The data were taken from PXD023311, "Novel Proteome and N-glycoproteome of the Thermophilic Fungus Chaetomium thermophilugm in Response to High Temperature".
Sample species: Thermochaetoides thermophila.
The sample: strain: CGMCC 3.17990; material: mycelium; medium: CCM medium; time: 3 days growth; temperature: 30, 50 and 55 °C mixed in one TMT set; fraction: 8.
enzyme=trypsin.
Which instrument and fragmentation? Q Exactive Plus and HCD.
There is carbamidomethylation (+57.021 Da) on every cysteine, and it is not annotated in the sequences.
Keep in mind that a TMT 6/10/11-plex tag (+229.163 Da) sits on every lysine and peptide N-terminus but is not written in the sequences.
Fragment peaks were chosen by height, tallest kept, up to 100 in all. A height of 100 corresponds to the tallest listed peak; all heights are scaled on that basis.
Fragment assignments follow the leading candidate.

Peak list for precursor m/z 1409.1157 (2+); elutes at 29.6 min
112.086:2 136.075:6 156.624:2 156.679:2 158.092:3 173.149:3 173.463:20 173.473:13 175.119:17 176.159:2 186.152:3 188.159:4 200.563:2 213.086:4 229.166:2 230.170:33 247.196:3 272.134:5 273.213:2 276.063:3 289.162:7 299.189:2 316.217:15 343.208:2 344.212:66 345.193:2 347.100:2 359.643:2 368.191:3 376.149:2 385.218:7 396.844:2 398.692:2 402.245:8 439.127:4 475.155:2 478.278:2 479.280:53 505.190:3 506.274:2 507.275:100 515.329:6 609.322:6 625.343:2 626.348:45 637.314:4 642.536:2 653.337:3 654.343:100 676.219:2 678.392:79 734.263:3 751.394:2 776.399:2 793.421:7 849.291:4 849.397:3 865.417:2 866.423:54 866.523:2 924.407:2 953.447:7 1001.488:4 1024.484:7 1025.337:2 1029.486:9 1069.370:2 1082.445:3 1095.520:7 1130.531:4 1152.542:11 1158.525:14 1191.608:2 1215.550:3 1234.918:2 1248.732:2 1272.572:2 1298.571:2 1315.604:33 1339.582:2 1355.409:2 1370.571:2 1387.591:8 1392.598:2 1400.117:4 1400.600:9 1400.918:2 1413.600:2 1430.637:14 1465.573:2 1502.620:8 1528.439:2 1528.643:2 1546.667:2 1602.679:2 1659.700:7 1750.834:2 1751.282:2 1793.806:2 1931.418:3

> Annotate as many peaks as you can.
y(1) +R at 175.12, y(2) +N at 289.16, y(3) +L at 402.25, y(4) +I at 515.33, y(5) +Y at 678.39, y(6) +D at 793.42, y(7) +C at 953.45, y(8) +A at 1024.48, y(9) +A at 1095.52, y(10) +G at 1152.54, y(11) +Y at 1315.60, y(12) +D at 1430.64, y(14) +GD at 1602.68, y(15) +G at 1659.70, y(19) 2+ at 1082.45, b(1) +N at 344.21, b(2) +Y at 507.28, b(3) +F at 654.34, b(4) +P at 751.39, b(5) +D at 866.42, b(6) +Y at 1029.49, b(7) +E at 1158.53, b(8) +G at 1215.55, b(9) +G at 1272.57, b(10) +D at 1387.59, b(11) +D at 1502.62, y(1)-NH3 at 158.09, y(2)-NH3 at 272.13, y(3)-NH3 at 385.22, y(11)-NH3 at 1298.57, y(12)-NH3 at 1413.60, y(13)-NH3 at 1528.64, b(3)-NH3 at 637.31, b(5)-NH3 at 849.40, b(10)-NH3 at 1370.57, a(1) at 316.22, a(2) at 479.28, a(3) at 626.35, a(6) at 1001.49, a(7) at 1130.53, prec-H2O 2+ at 1400.12, prec-NH3 2+ at 1400.60, internal-PD at 213.09, internal-CD at 276.06, internal-ACD at 347.10, internal-PDY at 376.15, internal-CDY at 439.13, internal-PDYE at 505.19, imm. R-NH3 at 112.09, imm. Y at 136.08, tag ion at 230.17

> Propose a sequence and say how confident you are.
NYFPDYEGGDDYGAACDYILNR (confidence 99%)